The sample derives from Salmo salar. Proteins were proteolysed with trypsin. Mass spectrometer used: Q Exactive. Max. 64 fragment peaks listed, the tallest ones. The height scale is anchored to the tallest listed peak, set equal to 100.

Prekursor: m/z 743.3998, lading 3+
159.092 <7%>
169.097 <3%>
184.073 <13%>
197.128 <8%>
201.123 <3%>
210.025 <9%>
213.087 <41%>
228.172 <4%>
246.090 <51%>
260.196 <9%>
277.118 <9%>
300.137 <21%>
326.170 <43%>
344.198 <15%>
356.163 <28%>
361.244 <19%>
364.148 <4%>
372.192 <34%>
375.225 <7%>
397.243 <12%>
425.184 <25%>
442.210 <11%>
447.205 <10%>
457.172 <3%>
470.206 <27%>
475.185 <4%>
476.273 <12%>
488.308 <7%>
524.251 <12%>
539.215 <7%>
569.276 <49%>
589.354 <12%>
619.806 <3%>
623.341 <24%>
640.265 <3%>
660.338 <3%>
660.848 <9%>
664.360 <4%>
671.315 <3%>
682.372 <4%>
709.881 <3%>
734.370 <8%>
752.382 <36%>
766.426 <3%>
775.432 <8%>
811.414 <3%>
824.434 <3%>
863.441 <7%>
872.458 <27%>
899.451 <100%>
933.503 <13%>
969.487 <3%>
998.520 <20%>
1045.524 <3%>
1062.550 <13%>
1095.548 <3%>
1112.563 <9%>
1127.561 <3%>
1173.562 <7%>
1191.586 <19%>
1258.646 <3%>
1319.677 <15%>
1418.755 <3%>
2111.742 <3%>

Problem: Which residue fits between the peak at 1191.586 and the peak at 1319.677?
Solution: The residue matching the gap of 128.091 is lysine (K), residue mass 128.095.

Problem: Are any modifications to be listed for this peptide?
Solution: The answer is yes: cyclisation to pyroglutamate on the N-terminus.

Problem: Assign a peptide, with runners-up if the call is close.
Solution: (pyro)-QFLLPDIVKEEGTWTLEVK
Estimated confidence: confident, 99%

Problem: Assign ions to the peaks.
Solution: 326.170 -> LPD internal; 372.192 -> b3; 872.458 -> y15^2; 1191.586 -> y10; 1319.677 -> y11; 344.198 -> a3; 1062.550 -> y9; 933.503 -> y8; 589.354 -> y5; 775.432 -> y6; 488.308 -> y4; 1173.562 -> y10-H2O; 159.092 -> immonium W; 375.225 -> y3; 682.372 -> PDIVKE internal; 228.172 -> y2-H2O; 660.338 -> y11^2; 709.881 -> y12^2; 1418.755 -> y12; 811.414 -> b14-H2O^2; 766.426 -> y13^2; 1045.524 -> y9-NH3

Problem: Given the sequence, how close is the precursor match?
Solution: Theoretical m/z = 743.3998, thus error = 0.0 ppm.

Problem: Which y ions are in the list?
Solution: y3, y4, y5, y6, y8, y9, y10, y11, y12, y13 and y15.